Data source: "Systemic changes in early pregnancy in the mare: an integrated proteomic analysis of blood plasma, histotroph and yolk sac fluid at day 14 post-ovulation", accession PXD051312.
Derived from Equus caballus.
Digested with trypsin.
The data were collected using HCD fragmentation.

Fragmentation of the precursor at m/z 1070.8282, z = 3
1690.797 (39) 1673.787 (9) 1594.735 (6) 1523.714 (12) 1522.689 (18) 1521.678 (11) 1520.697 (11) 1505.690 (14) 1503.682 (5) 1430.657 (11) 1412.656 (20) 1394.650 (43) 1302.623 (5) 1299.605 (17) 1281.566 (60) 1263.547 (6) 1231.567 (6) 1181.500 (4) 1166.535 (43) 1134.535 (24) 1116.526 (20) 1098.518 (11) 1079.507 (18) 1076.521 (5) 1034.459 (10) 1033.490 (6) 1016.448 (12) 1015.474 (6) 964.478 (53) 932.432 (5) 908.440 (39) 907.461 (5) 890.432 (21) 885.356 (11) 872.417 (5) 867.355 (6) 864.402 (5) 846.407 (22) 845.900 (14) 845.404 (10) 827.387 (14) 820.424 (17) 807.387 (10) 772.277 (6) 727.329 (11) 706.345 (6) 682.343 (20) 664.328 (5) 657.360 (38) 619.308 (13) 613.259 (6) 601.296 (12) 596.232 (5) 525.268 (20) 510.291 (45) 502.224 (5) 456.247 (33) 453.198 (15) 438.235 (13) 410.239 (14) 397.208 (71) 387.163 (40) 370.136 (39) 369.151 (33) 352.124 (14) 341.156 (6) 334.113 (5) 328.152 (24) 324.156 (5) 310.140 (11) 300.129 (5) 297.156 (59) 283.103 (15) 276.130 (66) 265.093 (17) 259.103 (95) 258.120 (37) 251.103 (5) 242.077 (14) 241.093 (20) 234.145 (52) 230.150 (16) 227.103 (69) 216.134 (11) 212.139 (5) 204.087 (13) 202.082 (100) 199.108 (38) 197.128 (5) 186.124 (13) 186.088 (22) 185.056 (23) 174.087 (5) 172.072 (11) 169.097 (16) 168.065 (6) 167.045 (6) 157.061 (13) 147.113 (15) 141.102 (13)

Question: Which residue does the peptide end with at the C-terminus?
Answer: The residue is lysine (K).

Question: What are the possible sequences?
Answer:
1. SNGQPEPETKYSTTPAQLDSDGSYFLYSK (99%)

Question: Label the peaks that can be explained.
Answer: b2+ (202.082), b3+ (259.103), y3+ (397.208), int. PE (227.103), y11+ (1281.566), int. PAQ (297.156), y8+ (964.478), y2+ (234.145), y4+ (510.291), y10+ (1166.535), y12+ (1394.650), b4+ (387.163), b4-NH3+ (370.136), y15+ (1690.797), y3++ (199.108), y5+ (657.360), b4-H2O+ (369.151), int. PETK (456.247), int. PET (328.152), b2-NH3+ (185.056), int. GQ (186.088), y15++ isotope (846.407), y7-NH3+ (890.432), int. PEPETK (682.343), y25++ (1412.656), int. PAQLD (525.268), b3-H2O+ (241.093), y9+ (1079.507), y6+ (820.424), y23++ (1299.605), int. PA (169.097), int. TK (230.150), y1+ (147.113), int. PEPE (453.198), int. PAQL (410.239), b3-NH3+ (242.077), y15++ (845.900), y13-NH3+ (1505.690), int. PETKY (619.308), int. PA-CO (141.102), y2-H2O+ (216.134), b14+ (1520.697), int. NG (172.072), int. PET-H2O (310.140), b6+ (613.259), int. PETKYS (706.345), y11-H2O+ (1263.547), b11+ (1231.567), int. YS (251.103), int. NGQ (300.129), a2+ (174.087), int. PEP (324.156), y7+ (907.461), b6-NH3+ (596.232), int. TK-H2O (212.139)

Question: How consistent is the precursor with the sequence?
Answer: Calculation gives m/z 1070.8298, hence an error of -1.5 ppm.

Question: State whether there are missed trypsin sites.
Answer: 1, after K10.